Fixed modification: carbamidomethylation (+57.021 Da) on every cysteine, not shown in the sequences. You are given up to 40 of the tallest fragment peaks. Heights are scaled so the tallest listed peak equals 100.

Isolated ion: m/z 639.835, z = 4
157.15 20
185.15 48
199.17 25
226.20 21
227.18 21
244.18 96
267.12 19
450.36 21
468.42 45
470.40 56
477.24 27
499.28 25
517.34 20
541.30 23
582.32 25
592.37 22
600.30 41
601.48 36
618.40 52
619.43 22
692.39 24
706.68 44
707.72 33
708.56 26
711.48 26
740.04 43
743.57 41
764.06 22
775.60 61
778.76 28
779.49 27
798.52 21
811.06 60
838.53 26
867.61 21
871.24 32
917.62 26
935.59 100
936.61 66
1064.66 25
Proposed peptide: KADTTTPTTIDPIHEPPSLAPEPK (99%)
Modified residues: none | Formula: C113H182N28O39 | Explained intensity: 52% | Bonds covered: 11 of 23 | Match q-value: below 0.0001 | Measured neutral mass: 2555.311 Da | Order taken from the database: K1-T5, P7-T8, T9-I10, P12-H14, P17-L19, P21-E22, P23-K24
Peak labels: 935.59 = y9+; 244.18 = y2+; 936.61 = y9+ isotope; 470.40 = y4+; 618.40 = b6+; 468.42 = y9++; 706.68 = y13++; 871.24 = y16++; 917.62 = b9+ or y9-H2O+; 838.53 = y8+; 499.28 = b5-H2O+; 1064.66 = y10+; 541.30 = y5+; 619.43 = b6+ isotope; 764.06 = y14++; 227.18 = y2-NH3+; 226.20 = y2-H2O+; 798.52 = b8-H2O+; 517.34 = b5+

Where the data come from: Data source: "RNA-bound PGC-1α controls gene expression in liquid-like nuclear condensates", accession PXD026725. Derived from Mus musculus. Digestion: trypsin. Fragment tolerance: 0.5 m/z.